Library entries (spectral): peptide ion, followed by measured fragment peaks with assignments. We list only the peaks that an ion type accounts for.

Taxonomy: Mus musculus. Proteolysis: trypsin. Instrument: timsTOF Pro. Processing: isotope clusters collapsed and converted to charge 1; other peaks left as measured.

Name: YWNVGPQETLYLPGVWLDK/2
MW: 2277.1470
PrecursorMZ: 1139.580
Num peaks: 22
350.147 6 b2
375.222 1 y3
464.190 11 b3
535.262 5 a4
561.303 9 y4
563.258 14 b4
592.283 2 a5
620.281 6 b5
717.394 2 y6
814.443 38 y7
845.401 2 b7
927.527 12 y8
1075.491 2 b9
1090.592 6 y9
1188.573 1 b10
1203.679 2 y10
1351.634 2 b11
1464.721 2 b12
1658.880 6 y14
1814.970 4 y16
1929.009 10 y17
2278.153 100 prec
Est. probability: 0.99

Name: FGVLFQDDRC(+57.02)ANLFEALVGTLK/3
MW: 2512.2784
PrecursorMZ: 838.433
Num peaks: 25
304.162 13 b3
389.252 3 a4
417.247 3 b4
517.333 6 y5
537.322 7 y10-NH3++
564.323 5 b5
619.782 4 b10++
692.374 4 b6
701.458 8 y7
768.876 5 b13++
787.434 4 y14-H2O++
830.499 15 y8
902.942 3 y16-NH3++
966.488 3 y17-H2O++
977.565 25 y9
1097.048 5 y19-NH3++
1175.119 3 y21-NH3++
1183.625 3 y21++
1281.611 2 a11
1309.596 12 b11
1395.654 8 a12
1423.642 22 b12
2097.050 100 y18
2210.128 43 y19
2513.295 39 prec
Est. probability: 0.99

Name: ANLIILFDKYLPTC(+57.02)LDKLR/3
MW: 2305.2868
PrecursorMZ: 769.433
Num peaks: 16
299.168 25 b3
412.250 11 b4
416.295 17 y3
497.342 9 a5
504.284 15 internal LFDK
508.310 11 b5-NH3
525.340 14 b5
804.434 12 y6
834.947 42 y13++
888.463 10 y7-NH3
984.540 7 y8-H2O
1002.538 100 y8
1028.623 4 b9
1115.612 21 y9
1278.695 12 y10
1895.042 84 y15
Est. probability: 0.99

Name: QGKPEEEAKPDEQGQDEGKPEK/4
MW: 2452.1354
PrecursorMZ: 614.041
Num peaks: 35
296.173 7 b3-H2O
297.150 7 b3-NH3
326.155 5 b6-H2O++
335.180 5 y6-H2O++
373.209 31 y3
394.207 14 b4-NH3
522.263 8 b5-H2O
538.763 6 b10-H2O++
558.328 23 y5
652.294 18 b6-NH3
669.356 10 y6-H2O
687.364 23 y6
781.347 18 b7-NH3
784.365 6 y14-NH3++
798.361 7 b7
802.392 100 y7
852.388 10 b8-NH3
869.399 20 b8
913.436 12 y8-NH3
979.473 15 b9-H2O
987.470 6 y9
1021.971 5 y18++
1098.489 5 y10-NH3
1192.541 8 b11-NH3
1320.596 12 b12-H2O
1338.615 20 b12
1359.585 5 y12
1449.664 15 b13-NH3
1456.658 36 y13
1505.681 10 b14-H2O
1638.765 9 y15-NH3
1748.777 15 b16-H2O
1878.784 7 b17-NH3
2139.971 16 y19
2453.139 38 prec
Est. probability: 0.99